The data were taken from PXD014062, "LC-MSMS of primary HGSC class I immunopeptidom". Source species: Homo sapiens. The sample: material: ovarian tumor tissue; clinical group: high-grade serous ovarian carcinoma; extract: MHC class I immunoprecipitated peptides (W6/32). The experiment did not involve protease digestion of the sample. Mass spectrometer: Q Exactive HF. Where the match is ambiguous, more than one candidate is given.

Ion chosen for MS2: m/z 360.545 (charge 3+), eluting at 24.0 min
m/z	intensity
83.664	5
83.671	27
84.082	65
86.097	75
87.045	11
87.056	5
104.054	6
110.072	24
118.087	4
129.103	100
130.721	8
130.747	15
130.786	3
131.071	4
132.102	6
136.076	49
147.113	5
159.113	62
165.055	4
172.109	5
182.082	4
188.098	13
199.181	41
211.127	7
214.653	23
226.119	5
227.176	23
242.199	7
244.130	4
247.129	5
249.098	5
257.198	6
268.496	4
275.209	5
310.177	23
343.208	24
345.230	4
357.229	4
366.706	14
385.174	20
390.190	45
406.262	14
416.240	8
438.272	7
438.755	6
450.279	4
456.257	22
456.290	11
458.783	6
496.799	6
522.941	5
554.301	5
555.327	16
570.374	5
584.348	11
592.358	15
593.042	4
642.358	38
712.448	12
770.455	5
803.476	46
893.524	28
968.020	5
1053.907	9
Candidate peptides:
1) SVRIADKKY - near certain
Modified residues: none
Chemical formula: C48H82N14O14
Cleavages seen: 7 of 8
Source protein: Bone marrow stromal antigen 2 (BST2, Q10589)
Taxon: Homo sapiens
Neutral mass: 1078.613 Da
Order taken from the database: A5-D6
Peak labels: 182.082 is y1 | 310.177 is y2 | 438.272 is y3 | 893.524 is y7 | 496.799 is y8++ | 343.208 is b3 | 172.109 is b3++ | 456.290 is b4 | 642.358 is b6 | 770.455 is b7 | 211.127 is y3-NH3++ | 438.755 is y7-NH3++ | 159.113 is a2 | 456.257 is int RIAD | 84.082 is imm K-NH3 | 86.097 is imm L/I | 136.076 is imm Y